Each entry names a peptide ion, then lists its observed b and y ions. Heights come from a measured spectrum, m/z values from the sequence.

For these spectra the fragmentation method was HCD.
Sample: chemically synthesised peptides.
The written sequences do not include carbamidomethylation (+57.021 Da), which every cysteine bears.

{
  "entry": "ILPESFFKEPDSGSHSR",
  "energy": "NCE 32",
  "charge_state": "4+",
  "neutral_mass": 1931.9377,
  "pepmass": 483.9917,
  "masses": [175.119, 200.109, 227.175, 243.625, 262.151, 272.135, 281.463, 315.651, 367.176, 373.165, 399.210, 416.199, 421.691, 465.221, 486.242, 494.232, 537.246, 543.263, 550.260, 569.597, 607.292, 623.794, 630.295, 697.328, 740.844, 745.322, 805.366, 842.375, 853.892, 971.418, 1099.513, 1246.581],
  "heights": [8, 11, 41, 5, 13, 5, 7, 36, 1, 6, 13, 3, 84, 3, 11, 6, 3, 20, 19, 58, 2, 18, 57, 8, 46, 24, 28, 100, 2, 27, 9, 2],
  "annotation": ["y1+", "y3++", "b2+", "y4++", "y2+", "y5++", "y8+++", "y6++", "y10+++", "y7++", "y3+", "y11+++", "y8++", "y12+++", "y4+", "y13+++", "y14+++", "y5+", "y10++", "y15+++", "y16+++", "y11++", "y6+", "y12++", "y13++", "y7+", "y14++", "y8+", "y15++", "y9+", "y10+", "y11+"]
}

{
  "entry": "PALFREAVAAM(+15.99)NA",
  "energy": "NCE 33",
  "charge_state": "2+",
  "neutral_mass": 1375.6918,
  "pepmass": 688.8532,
  "masses": [169.097, 204.098, 282.181, 351.133, 357.700, 393.219, 422.170, 429.250, 442.753, 478.272, 493.208, 513.790, 585.351, 587.308, 592.276, 644.329, 714.393, 785.430, 884.499, 948.457, 955.536, 1026.573, 1095.525, 1173.609, 1208.609, 1279.646],
  "heights": [48, 43, 18, 44, 1, 23, 13, 3, 35, 83, 7, 54, 12, 19, 3, 4, 11, 38, 100, 4, 93, 92, 6, 25, 8, 5],
  "annotation": ["b2+", "y2+", "b3+", "y3+", "b6++", "b7++", "y4+", "b4+", "b8++", "b9++", "y5+", "b10++", "b5+", "b11++", "y6+", "b12++", "b6+", "b7+", "b8+", "y9+", "b9+", "b10+", "y10+", "b11+", "y11+", "y12+"]
}

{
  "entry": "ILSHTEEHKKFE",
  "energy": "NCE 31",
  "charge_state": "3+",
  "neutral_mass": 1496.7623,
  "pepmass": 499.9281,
  "masses": [148.060, 227.175, 295.129, 344.692, 423.224, 524.259, 551.319, 552.314, 592.788, 636.304, 688.378, 692.846, 810.399, 946.463, 947.458, 1047.510],
  "heights": [14, 20, 16, 10, 18, 15, 11, 4, 29, 100, 9, 52, 5, 4, 5, 17],
  "annotation": ["y1+", "b2+", "y2+", "y5++", "y3+", "y8++", "y4+", "b5+", "y9++", "y10++", "y5+", "y11++", "b7+", "y7+", "b8+", "y8+"]
}

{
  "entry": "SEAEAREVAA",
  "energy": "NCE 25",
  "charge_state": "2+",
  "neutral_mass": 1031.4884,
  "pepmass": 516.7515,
  "masses": [161.092, 217.082, 260.160, 288.119, 387.175, 408.714, 417.162, 436.709, 472.228, 473.235, 488.199, 545.304, 616.341, 644.300, 745.384, 773.342, 816.421, 872.411, 943.448, 945.464],
  "heights": [34, 66, 2, 17, 10, 6, 7, 21, 20, 2, 2, 8, 25, 3, 29, 23, 100, 61, 12, 1],
  "annotation": ["y2+", "b2+", "y3+", "b3+", "b7++", "y8++", "b4+", "b8++", "b9++", "y9++", "b5+", "y5+", "y6+", "b6+", "y7+", "b7+", "y8+", "b8+", "b9+", "y9+"]
}

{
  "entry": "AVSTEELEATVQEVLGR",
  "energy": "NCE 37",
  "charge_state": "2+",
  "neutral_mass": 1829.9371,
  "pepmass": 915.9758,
  "masses": [171.113, 175.119, 232.140, 345.224, 444.293, 573.336, 701.394, 800.462, 901.510, 972.547, 1101.590, 1214.674, 1343.717, 1472.759, 1573.807, 1660.839],
  "heights": [30, 22, 20, 17, 29, 11, 33, 37, 54, 91, 100, 56, 42, 19, 9, 9],
  "annotation": ["b2+", "y1+", "y2+", "y3+", "y4+", "y5+", "y6+", "y7+", "y8+", "y9+", "y10+", "y11+", "y12+", "y13+", "y14+", "y15+"]
}

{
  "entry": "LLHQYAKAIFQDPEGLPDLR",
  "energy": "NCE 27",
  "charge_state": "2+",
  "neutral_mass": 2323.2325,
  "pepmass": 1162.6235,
  "masses": [175.119, 288.203, 364.234, 492.293, 500.283, 655.356, 670.388, 726.393, 854.488, 896.484, 912.986, 925.525, 981.010, 1011.511, 1038.609, 1049.539, 1139.569, 1286.638, 1313.736, 1399.722, 1428.763, 1470.759, 1598.854, 1669.891, 1832.954],
  "heights": [5, 46, 9, 12, 13, 14, 8, 13, 15, 100, 6, 15, 9, 7, 21, 30, 10, 22, 7, 19, 65, 22, 7, 5, 8],
  "annotation": ["y1+", "y2+", "b3+", "b4+", "y4+", "b5+", "y6+", "b6+", "b7+", "y8+", "b16++", "b8+", "y17++", "y9+", "b9+", "y18++", "y10+", "y11+", "b11+", "y12+", "b12+", "y13+", "y14+", "y15+", "y16+"]
}

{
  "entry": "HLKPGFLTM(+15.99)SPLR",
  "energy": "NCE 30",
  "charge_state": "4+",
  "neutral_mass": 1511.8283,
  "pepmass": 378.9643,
  "masses": [175.119, 193.132, 251.150, 288.203, 340.698, 379.245, 385.256, 397.240, 447.763, 472.288, 533.319],
  "heights": [57, 20, 98, 39, 18, 25, 100, 17, 16, 37, 3],
  "annotation": ["y1+", "y3++", "b2+", "y2+", "b6++", "b3+", "y3+", "b7++", "b8++", "y4+", "b5+"]
}

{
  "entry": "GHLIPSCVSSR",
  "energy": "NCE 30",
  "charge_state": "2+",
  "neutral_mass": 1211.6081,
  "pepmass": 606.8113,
  "masses": [175.119, 195.088, 308.172, 421.256, 695.314, 792.367, 905.451, 1018.535],
  "heights": [17, 48, 80, 18, 2, 100, 24, 19],
  "annotation": ["y1+", "b2+", "b3+", "b4+", "y6+", "y7+", "y8+", "y9+"]
}

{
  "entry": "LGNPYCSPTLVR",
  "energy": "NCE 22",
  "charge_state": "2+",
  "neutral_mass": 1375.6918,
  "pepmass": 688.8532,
  "masses": [171.113, 175.119, 274.187, 285.156, 382.208, 498.253, 545.272, 546.779, 585.372, 603.800, 632.311, 672.404, 705.302, 792.334, 832.435, 995.498, 1092.551, 1202.587, 1206.594, 1263.615],
  "heights": [4, 7, 4, 25, 2, 2, 5, 100, 11, 34, 7, 20, 7, 3, 22, 8, 40, 3, 2, 2],
  "annotation": ["b2+", "y1+", "y2+", "b3+", "b4+", "y8++", "b5+", "y9++", "y5+", "y10++", "y11++", "y6+", "b6+", "b7+", "y7+", "y8+", "y9+", "b11+", "y10+", "y11+"]
}

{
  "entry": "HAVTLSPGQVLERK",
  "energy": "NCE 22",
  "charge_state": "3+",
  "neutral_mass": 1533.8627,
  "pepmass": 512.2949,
  "masses": [147.113, 209.103, 303.214, 308.172, 322.708, 382.208, 386.737, 409.219, 432.257, 446.238, 463.775, 495.772, 507.291, 522.303, 545.341, 563.833, 609.336, 614.356, 644.409, 663.891, 699.409, 763.410, 772.468, 829.489, 891.468, 926.542],
  "heights": [2, 56, 12, 17, 11, 10, 9, 4, 15, 15, 96, 12, 39, 25, 51, 3, 72, 31, 32, 100, 50, 9, 9, 15, 21, 17],
  "annotation": ["y1+", "b2+", "y2+", "b3+", "y5++", "b8++", "y6++", "b4+", "y3+", "b9++", "y8++", "b10++", "y9++", "b5+", "y4+", "y10++", "b6+", "y11++", "y5+", "y12++", "y13++", "b8+", "y6+", "y7+", "b9+", "y8+"]
}

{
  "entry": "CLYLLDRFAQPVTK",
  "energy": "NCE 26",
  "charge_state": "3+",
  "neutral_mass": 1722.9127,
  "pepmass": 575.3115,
  "masses": [147.113, 248.160, 274.122, 437.185, 444.282, 467.744, 473.777, 531.291, 541.279, 550.269, 572.340, 576.797, 587.833, 640.826, 643.377, 644.375, 663.353, 725.906, 782.448, 790.446, 946.547, 1152.587, 1280.646],
  "heights": [2, 5, 14, 6, 4, 1, 3, 5, 1, 1, 1, 1, 15, 1, 1, 23, 1, 100, 9, 1, 1, 1, 1],
  "annotation": ["y1+", "y2+", "b2+", "b3+", "y4+", "b7++", "y8++", "y9++", "b8++", "b4+", "y5+", "b9++", "y10++", "b10++", "y6+", "y11++", "b5+", "y12++", "y13++", "y7+", "y8+", "b9+", "b10+"]
}

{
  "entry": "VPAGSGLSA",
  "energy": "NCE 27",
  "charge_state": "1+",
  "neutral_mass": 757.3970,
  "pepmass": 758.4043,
  "masses": [177.087, 197.128, 268.166, 290.171, 325.187, 412.219, 434.225, 469.241, 491.246, 562.283, 582.325, 659.336, 669.357],
  "heights": [3, 18, 8, 2, 14, 27, 4, 25, 22, 10, 97, 100, 42],
  "annotation": ["y2+", "b2+", "b3+", "y3+", "b4+", "b5+", "y5+", "b6+", "y6+", "y7+", "b7+", "y8+", "b8+"]
}